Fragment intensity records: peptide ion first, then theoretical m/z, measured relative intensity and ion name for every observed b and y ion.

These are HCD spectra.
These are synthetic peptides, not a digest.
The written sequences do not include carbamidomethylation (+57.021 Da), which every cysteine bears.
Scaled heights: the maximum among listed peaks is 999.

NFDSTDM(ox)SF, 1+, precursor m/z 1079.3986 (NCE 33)
253.118, 120 y2
262.119, 999 b2
377.146, 529 b3
400.154, 440 y3
464.178, 250 b4
515.181, 140 y4
616.228, 90 y5
680.252, 290 b6
703.260, 70 y6

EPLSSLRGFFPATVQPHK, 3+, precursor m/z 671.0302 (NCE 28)
147.113, 70 y1
227.103, 30 b2
284.172, 50 y2
304.679, 10 y5++
355.203, 40 y6++
381.224, 330 y3
439.248, 999 y8++
509.283, 50 y4
512.782, 130 y9++
567.801, 20 b10++
586.317, 10 y10++
608.352, 130 y5
692.878, 50 y12++
709.399, 440 y6
749.420, 80 y13++
780.436, 290 y7
792.936, 180 y14++
836.452, 350 y15++
877.489, 969 y8
892.994, 160 y16++
941.520, 50 y17++
987.526, 40 b9
1024.557, 40 y9
1134.594, 70 b10
1228.647, 20 y11

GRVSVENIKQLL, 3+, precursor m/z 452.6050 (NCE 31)
132.102, 759 y1
214.130, 80 b2
245.186, 90 y2
313.198, 70 b3
314.674, 40 b6++
371.696, 30 b7++
373.245, 50 y3
400.230, 430 b4
492.285, 50 b9++
499.299, 729 b5
501.340, 370 y4
556.315, 999 b10++
612.857, 310 b11++
614.424, 110 y5
628.341, 619 b6
728.466, 80 y6
742.384, 839 b7
855.468, 729 b8
983.563, 460 b9

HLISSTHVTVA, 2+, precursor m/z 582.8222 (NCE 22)
251.150, 437 b2
290.171, 125 y3
364.234, 125 b3
388.706, 250 b7++
438.240, 500 b8++
488.764, 937 b9++
538.298, 999 b5
801.410, 125 y8
875.473, 250 b8
914.494, 500 y9
1027.578, 62 y10